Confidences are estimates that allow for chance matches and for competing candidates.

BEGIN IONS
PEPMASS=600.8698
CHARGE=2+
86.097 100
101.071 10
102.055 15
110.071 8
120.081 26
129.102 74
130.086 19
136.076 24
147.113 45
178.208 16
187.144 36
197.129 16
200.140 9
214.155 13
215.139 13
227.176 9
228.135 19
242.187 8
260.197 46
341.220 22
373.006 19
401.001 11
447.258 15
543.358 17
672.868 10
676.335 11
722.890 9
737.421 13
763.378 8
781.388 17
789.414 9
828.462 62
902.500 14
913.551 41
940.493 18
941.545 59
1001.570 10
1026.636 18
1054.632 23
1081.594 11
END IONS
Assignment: no confident match
Observed mass: 1199.725 Da

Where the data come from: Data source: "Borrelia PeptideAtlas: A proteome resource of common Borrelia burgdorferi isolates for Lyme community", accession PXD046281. Source species: Borreliella burgdorferi. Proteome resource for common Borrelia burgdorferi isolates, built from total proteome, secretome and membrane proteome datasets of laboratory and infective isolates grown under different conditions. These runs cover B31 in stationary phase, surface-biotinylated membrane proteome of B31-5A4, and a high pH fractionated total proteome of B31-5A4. Sample details: run type: fraction series; strain: B31-5A4; extract: total proteome, high pH reversed-phase fractionation; fraction: fraction 13.